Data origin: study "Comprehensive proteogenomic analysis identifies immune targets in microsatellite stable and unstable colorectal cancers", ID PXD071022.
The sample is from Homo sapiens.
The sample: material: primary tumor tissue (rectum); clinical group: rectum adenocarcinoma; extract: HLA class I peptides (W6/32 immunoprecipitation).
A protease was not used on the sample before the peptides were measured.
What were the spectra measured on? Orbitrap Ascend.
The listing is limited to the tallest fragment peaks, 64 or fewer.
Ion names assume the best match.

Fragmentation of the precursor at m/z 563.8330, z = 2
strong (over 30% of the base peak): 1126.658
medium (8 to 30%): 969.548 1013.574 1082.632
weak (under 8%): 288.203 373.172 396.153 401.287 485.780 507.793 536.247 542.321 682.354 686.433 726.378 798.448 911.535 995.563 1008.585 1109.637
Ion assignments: precursor at 1126.658; b6 at 726.378; y3 at 401.287; b8 at 995.563; y6-NH3 at 798.448; y7-NH3 at 911.535; y5 at 686.433; y2 at 288.203; y8-NH3 at 1008.585
Assignment: TPIEREIRL, 90%
Mods: none
Formula: C49H87N15O15
Calculated monoisotopic mass: 1125.6506 Da
Share of listed intensity explained: 60%
Bonds covered: 4 of 8